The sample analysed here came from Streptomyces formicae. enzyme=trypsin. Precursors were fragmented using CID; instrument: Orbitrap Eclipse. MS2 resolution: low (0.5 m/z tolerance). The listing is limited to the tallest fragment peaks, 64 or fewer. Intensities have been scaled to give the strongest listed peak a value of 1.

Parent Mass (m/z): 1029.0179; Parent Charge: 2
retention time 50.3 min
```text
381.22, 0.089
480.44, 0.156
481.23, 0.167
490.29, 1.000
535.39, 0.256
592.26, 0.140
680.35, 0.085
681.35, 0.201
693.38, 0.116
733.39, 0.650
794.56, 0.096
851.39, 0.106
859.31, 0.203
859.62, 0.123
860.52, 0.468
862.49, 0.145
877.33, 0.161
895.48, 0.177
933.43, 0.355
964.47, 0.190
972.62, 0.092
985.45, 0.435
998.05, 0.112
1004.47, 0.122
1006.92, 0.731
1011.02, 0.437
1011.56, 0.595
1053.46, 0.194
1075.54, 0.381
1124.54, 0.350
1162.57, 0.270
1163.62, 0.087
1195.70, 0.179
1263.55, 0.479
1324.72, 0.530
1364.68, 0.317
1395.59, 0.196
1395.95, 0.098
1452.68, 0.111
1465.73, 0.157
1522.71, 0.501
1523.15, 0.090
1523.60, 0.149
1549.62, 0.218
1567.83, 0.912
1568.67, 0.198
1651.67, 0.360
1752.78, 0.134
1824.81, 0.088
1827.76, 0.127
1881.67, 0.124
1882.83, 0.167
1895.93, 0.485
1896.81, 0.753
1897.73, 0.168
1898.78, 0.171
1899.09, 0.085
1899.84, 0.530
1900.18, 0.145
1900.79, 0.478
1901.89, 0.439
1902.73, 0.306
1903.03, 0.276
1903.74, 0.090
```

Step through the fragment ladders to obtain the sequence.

Precursor: m/z 1029.0179; charge: 2+; neutral mass: 2056.021 Da.

y series, C-terminal end first, starting from the mass of water plus a proton (19.018):
y ion 490.29: +471.27 = a gap (residues unknown)
y ion 733.39: +243.10 = a gap that fits D + Q, or E + N, or G + W, or R + S (order open)
y ion 862.49: +129.10 = E
y ion 933.43: +70.94 = A
y ion 1004.47: +71.04 = A
y ion 1075.54: +71.07 = A
y ion 1162.57: +87.03 = S
y ion 1263.55: +100.98 = T
y ion 1364.68: +101.13 = T
y ion 1465.73: +101.05 = T
y ion 1522.71: +56.98 = G
y ion 1651.67: +128.96 = E
Whole peptide (MH+) minus the last y ion: 405.36 = T with the terminal +304.21

Beginning at a proton (1.007), read the b ions from the N-terminus:
b2 535.39: +534.38 = a gap that fits D + D, or E + T, or M + V, after taking off the terminal +304.21 (order open)
b3 592.26: +56.87 = G
b4 693.38: +101.12 = T
b5 794.56: +101.18 = T
b6 895.48: +100.92 = T
b8 1053.46: +157.98 = a gap that fits A + S, or G + T (order open)
b9 1124.54: +71.08 = A
b10 1195.70: +71.16 = A
b11 1324.72: +129.02 = E
b12 1395.59: +70.87 = A
b13 1452.68: +57.09 = G
b14 1567.83: +115.15 = D
b ion 1882.83: +315.00 = a gap that fits E + W (order open)
From the last b ion to the whole peptide (MH+ - H2O): 156.19 = R

Combined: (+304.21)-TEGTTTSAAAEAGD[315.00]R. These steps give only the mass of each gap.

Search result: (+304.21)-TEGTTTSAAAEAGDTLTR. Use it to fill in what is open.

315.00: TLT, 315.179 by calculation
The peptide's calculated mass is 2056.024 Da.

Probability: 0.99
Fragment assignments: {"y4": 490.29, "b2": 535.39, "b3": 592.26, "b4": 693.38, "y7": 733.39, "b5": 794.56, "y8": 862.49, "b6-H2O": 877.33, "b6": 895.48, "y9": 933.43, "b7-H2O": 964.47, "y10": 1004.47, "b8": 1053.46, "y11": 1075.54, "b9": 1124.54, "y12": 1162.57, "y12+i": 1163.62, "b10": 1195.70, "y13": 1263.55, "b11": 1324.72, "y14": 1364.68, "b12": 1395.59, "b13": 1452.68, "y15": 1465.73, "y16": 1522.71, "b14": 1567.83, "b14+i": 1568.67, "y17": 1651.67, "b17": 1882.83}